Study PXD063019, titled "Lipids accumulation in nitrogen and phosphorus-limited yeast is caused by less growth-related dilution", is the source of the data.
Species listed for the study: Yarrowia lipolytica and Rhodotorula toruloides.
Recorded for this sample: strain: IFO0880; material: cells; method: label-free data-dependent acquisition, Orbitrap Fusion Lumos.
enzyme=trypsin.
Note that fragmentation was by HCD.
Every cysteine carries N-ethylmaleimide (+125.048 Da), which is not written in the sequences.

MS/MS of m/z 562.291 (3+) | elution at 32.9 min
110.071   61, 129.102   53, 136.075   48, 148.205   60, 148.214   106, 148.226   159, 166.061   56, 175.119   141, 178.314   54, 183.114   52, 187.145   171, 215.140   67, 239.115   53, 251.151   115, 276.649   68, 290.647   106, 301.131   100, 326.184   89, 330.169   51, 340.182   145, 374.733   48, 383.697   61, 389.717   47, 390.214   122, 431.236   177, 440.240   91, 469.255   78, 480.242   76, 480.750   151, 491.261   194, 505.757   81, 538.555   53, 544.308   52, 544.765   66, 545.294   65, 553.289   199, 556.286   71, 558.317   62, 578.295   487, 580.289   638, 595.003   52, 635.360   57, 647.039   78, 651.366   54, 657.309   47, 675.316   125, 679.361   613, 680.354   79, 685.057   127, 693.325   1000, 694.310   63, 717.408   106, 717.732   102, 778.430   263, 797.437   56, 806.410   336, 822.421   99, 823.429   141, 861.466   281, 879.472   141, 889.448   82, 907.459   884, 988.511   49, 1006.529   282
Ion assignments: y1 at 175.119, y3 at 390.214, y4 at 491.261, y5 at 578.295, y6 at 693.325, y7 at 806.410, y8 at 907.459, y9 at 1006.529, b2 at 251.151, b5 at 580.289, b5++ at 290.647, b6 at 679.361, b6++ at 340.182, b7 at 778.430, b7++ at 389.717, b8 at 879.472, b8++ at 440.240, y6-H2O at 675.316, y8-H2O at 889.448, y9-H2O at 988.511, b8-H2O at 861.466, b8-H2O++ at 431.236, b10-H2O++ at 545.294, a6 at 651.366, precursor-H2O+++ at 556.286, int TL-CO at 187.145, int TL at 215.140, int TLD at 330.169, imm(H) at 110.071
Peptide: IHSNQVVTLDSTSQR, probability 99%
Intensity explained: 71%
Backbone bonds with an ion: 10 of 14
Specificity: one end was not made by the enzyme
Residues the ladder does not order: I1-H2, S3-Q5, S13-Q14